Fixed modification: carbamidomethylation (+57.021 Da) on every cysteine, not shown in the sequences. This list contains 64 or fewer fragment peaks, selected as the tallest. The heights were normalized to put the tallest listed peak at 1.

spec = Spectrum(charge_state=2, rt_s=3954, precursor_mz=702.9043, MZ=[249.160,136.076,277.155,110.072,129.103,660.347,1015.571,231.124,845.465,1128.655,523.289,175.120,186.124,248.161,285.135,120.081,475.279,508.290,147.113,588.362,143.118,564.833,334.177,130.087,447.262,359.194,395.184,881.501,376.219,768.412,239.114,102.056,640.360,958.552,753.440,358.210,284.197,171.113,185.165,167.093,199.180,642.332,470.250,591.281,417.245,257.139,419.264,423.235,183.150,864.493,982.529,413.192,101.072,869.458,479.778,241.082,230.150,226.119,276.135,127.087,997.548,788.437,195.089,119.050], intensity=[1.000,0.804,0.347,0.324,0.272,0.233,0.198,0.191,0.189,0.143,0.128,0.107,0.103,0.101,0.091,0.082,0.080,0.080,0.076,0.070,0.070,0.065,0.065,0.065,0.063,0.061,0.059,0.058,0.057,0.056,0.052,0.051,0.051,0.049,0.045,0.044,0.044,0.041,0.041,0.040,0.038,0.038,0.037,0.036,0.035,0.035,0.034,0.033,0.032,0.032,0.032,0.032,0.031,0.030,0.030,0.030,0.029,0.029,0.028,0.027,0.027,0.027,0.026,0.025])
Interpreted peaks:
- y1 +K, 147.113
- y2 +T, 248.161
- y3 +Q, 376.219
- y4 +F, 523.289
- y5 +H, 660.347
- y6 +K, 788.437
- y7 +G, 845.465
- y7++, 423.235
- y8 +I, 958.552
- y8++, 479.778
- y9 +G, 1015.571
- y9++, 508.290
- y10 +I, 1128.655
- y10++, 564.833
- b2 +YI, 277.155
- b4 +IG, 447.262
- y1-H2O, 129.103
- y1-NH3, 130.087
- y2-H2O, 230.150
- y3-H2O, 358.210
- y3-NH3, 359.194
- y5-H2O, 642.332
- a2, 249.160
- a4, 419.264
- IG-CO internal, 143.118
- IG internal, 171.113
- GK internal, 186.124
- HF-CO internal, 257.139
- FQ internal, 276.135
- IIG internal, 284.197
- HF internal, 285.135
- HFQ internal, 413.192
- GKHF internal, 470.250
- Q immonium, 101.072
- H immonium, 110.072
- F immonium, 120.081
- Y immonium, 136.076
Plausible peptides:
* YIIGIGKHFQTK - 0.99
PTMs: none
Elemental formula: C67H105N17O16
Theoretical neutral mass: 1403.7925 Da
Precursor error: +1.1 ppm
Matched intensity: 79%
Bonds covered: 10 of 11
Observed mass: 1403.794 Da

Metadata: Sample organism: Homo sapiens. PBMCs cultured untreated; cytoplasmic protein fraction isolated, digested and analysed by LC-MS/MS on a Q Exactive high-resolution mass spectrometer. The sample: material: peripheral blood mononuclear cells; treatment: untreated control; extract: cytoplasmic proteins; method: LC-MS/MS, Q Exactive. The proteins underwent trypsin digestion. Method used for fragmentation: HCD.